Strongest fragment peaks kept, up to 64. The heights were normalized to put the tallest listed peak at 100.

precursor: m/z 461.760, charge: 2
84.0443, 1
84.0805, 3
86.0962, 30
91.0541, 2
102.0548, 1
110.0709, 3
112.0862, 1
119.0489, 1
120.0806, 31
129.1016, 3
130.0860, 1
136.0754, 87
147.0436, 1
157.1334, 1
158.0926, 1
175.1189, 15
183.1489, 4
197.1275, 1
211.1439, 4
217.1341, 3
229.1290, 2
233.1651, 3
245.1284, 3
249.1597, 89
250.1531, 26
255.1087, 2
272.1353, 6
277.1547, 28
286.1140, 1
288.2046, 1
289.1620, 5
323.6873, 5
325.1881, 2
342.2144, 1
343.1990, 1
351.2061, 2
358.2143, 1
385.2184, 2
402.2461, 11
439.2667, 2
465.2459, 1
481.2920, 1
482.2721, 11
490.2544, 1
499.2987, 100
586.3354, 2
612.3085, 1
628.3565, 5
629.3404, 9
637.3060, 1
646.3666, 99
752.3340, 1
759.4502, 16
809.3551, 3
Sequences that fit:
  YLFPLNR | 0.99
Cleavages seen: 6 of 6 | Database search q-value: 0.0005 | From protein: Uncharacterized protein (TGME49_217510, S8G8Y2) | Residues: 53-59 | Observed mass: 921.505 Da
Fragment matches:
  86.0962 immonium L/I
  112.0862 immonium R-NH3
  120.0806 immonium F
  136.0754 immonium Y
  158.0926 y1-NH3
  175.1189 y1
  183.1489 internal PL-CO
  211.1439 internal PL
  217.1341 internal FP-CO
  245.1284 internal FP
  249.1597 a2
  250.1531 y4^2
  272.1353 y2-NH3
  277.1547 b2
  289.1620 y2
  323.6873 y5^2
  325.1881 internal PLN
  358.2143 internal LFP
  385.2184 y3-NH3
  402.2461 y3
  481.2920 y4-H2O
  482.2721 y4-NH3
  499.2987 y4
  629.3404 y5-NH3
  646.3666 y5
  759.4502 y6

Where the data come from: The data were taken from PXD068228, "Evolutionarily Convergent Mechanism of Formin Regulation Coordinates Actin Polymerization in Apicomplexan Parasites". Sample source (organism): Toxoplasma gondii ME49. Bead-bound proteins boiled in reducing buffer, partly separated on 12% Bis-Tris gel, Coomassie-stained, excised, reduced, alkylated, trypsin-digested in gel; 2 h C18 nanoLC on Orbitrap Eclipse, data-dependent HCD MS2. Conditions of this sample: strain: ME49; extract: in-gel tryptic digest. Proteolytic enzyme: trypsin. MS instrument: Orbitrap Eclipse.